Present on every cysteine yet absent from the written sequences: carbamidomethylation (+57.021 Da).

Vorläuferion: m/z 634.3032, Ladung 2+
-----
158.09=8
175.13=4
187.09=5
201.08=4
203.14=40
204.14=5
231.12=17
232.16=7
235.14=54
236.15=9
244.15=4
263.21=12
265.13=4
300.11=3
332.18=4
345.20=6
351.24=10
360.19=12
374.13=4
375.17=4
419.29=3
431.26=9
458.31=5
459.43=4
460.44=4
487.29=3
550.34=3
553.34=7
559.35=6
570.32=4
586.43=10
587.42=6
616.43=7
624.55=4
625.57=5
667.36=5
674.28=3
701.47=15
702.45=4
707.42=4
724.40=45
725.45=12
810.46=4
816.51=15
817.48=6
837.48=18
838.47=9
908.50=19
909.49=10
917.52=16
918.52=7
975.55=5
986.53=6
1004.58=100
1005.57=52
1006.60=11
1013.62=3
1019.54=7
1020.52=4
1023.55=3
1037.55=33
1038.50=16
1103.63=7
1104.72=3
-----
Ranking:
1) MVEAIGNSDGFK [very high]
Formula: C54H86N14O19S
Monoisotopic mass: 1266.5914 Da
Precursor error: +0.3 ppm
Explained intensity: 42%
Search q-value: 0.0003
Observed mass: 1266.592 Da
Marked peaks: 203.14 is a2, 231.12 is b2, 332.18 is a3, 351.24 is y3, 360.19 is b3, 419.29 is y8²⁺, 431.26 is b4, 553.34 is y5, 667.36 is y6, 707.42 is y7-NH3, 724.40 is y7, 725.45 is y7 M+1, 837.48 is y8, 838.47 is y8 M+1, 908.50 is y9, 909.49 is y9 M+1, 917.52 is b9, 918.52 is b9 M+1, 1019.54 is y10-H2O, 1037.55 is y10, 1038.50 is y10 M+1, 1103.63 is b11-H2O, 1104.72 is b11-H2O M+1

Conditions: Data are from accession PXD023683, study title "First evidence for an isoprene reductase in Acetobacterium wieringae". Conditions of this sample: organism: enrichment culture (Acetobacterium wieringae and Comamonas sp.); material: cells; medium: H2/bicarbonate minimal medium; treatment: isoprene; time: 10 days. The proteins had been digested by trypsin. MS instrument: Orbitrap Fusion Lumos | fragmentation: HCD. Fragment tolerance: 0.5 m/z.